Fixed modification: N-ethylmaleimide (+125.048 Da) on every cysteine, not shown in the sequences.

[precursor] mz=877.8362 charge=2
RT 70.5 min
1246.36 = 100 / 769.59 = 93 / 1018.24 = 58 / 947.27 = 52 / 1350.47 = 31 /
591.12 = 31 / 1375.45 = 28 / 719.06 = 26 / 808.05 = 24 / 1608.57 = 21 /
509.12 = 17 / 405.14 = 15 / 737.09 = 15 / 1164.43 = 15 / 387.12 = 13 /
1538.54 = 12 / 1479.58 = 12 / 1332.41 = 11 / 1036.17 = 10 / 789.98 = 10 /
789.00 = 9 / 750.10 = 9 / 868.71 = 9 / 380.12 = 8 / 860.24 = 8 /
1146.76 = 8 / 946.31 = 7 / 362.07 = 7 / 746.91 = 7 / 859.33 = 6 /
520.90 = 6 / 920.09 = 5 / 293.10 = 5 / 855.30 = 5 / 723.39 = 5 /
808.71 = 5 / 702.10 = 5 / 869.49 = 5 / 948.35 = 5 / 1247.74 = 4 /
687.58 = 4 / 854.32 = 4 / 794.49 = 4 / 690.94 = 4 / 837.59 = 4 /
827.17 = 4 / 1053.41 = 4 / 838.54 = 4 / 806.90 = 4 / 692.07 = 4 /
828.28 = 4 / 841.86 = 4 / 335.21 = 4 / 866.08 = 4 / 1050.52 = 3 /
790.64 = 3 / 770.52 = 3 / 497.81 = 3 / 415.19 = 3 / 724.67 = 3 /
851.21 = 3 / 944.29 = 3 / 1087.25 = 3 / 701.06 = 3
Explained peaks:
405.14 y3
591.12 y4
947.27 y6
1018.24 y7
1246.36 y8
1375.45 y9
1538.54 y10
769.59 y10++
380.12 b3
509.12 b4
737.09 b5
808.05 b6
1036.17 b7
1164.43 b8
1350.47 b9
1479.58 b10
1608.57 b11
387.12 y3-H2O
702.10 y5-NH3
362.07 b3-H2O
1332.41 b9-H2O
719.06 b5-H2O or y5
868.71 p-H2O++
948.35 y6 M+1
Interpretation: DTYECACQWEEK (near certain, 99%)
Chemical formula: C75H103N17O28S2 | Theoretical neutral mass: 1753.6600 Da | Precursor mass error: -1.2 ppm | Bonds covered: 10 of 11 | Precursor neutral mass: 1753.658 Da

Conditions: The protease here was trypsin. Fragmentation was carried out by CID, with Orbitrap Fusion Lumos as the instrument. Fragment tolerance: 0.5 m/z.